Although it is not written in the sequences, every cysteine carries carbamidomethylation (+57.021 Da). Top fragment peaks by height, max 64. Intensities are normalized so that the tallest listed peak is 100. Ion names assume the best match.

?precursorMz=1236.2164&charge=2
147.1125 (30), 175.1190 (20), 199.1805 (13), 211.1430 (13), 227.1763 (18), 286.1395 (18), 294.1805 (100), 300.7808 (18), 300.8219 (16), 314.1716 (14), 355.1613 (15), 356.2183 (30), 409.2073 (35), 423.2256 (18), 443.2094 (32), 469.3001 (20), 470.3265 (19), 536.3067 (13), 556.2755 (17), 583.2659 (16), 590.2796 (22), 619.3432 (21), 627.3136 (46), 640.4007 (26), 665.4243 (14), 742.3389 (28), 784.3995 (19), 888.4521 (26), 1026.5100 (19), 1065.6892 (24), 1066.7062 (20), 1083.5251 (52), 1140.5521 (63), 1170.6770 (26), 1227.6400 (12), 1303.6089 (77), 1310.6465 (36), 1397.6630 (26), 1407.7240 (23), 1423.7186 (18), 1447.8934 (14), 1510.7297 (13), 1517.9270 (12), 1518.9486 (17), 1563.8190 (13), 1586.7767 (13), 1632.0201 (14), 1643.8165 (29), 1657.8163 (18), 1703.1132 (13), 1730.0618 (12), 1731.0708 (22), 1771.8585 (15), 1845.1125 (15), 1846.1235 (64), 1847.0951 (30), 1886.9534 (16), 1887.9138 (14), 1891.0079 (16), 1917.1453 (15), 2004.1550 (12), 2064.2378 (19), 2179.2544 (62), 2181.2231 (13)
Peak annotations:
y(1) +K 147.1125
y(2) +F 294.1805
y(3) +D 409.2073
y(4) +F 556.2755
y(5) +A 627.3136
y(6) +D 742.3389
b(2) +IL 227.1763
b(3) +E 356.2183
b(4) +L 469.3001
b(9) 1065.6892
b(14) 1517.9270
b(17) +LVD 1845.1125
y(21)-18^2 1170.6770
b(6)-18 665.4243
a(2) 199.1805
internal VDA 286.1395
Interpretation: ILELLTLIRPNAVALVDAFDFK, high
Modifications: none
Elemental formula: C117H191N27O31
Theoretical neutral mass: 2470.4199 Da
Error: -0.7 ppm
Share of listed intensity explained: 29%
From protein: Peroxisomal acyl-coenzyme A oxidase 1 (Acox1, P07872)
Residues: 592-613
Organism: Rattus norvegicus
Neutral mass: 2470.418 Da

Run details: The sample originates from Rattus norvegicus. Experimental condition: strain: Sprague-Dawley; material: liver; treatment: disulfiram; dose: 100 mg/kg body weight; medium: standard diet; time: 12 weeks. Digest: trypsin. Spectra were acquired by HCD fragmentation; the instrument was Q Exactive.